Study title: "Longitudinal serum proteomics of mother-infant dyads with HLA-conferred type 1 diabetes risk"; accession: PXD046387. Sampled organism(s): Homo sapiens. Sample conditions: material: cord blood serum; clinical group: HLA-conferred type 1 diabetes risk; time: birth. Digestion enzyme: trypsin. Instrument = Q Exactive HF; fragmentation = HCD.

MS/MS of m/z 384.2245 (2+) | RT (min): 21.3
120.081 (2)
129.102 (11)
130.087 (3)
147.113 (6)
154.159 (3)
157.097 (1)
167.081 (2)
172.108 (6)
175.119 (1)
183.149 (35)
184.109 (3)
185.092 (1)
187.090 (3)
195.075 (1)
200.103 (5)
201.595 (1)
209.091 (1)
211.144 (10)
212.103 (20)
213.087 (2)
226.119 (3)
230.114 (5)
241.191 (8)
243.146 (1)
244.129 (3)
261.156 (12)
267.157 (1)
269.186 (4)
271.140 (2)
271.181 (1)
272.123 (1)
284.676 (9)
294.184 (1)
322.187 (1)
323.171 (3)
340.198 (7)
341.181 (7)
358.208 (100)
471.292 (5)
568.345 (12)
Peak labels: 129.102 y1-H2O+, 130.087 y1-NH3+, 147.113 y1+, 172.108 a2+, 183.149 int(PI-CO), 184.109 int(PN-CO), 200.103 b2+, 211.144 int(PI), 212.103 int(PN), 243.146 y2-H2O+, 244.129 y2-NH3+, 261.156 y2+, 284.676 y5++, 340.198 y3-H2O+, 341.181 y3-NH3+, 358.208 y3+, 471.292 y4+, 568.345 y5+
Likeliest peptide: (carb)-GVPIPNK (prob. 0.90)
Chemical formula: C34H58N10O10
Monoisotopic mass: 766.4337 Da
Error: +0.9 ppm
Cleavages seen: 5 of 6
Neutral mass: 766.434 Da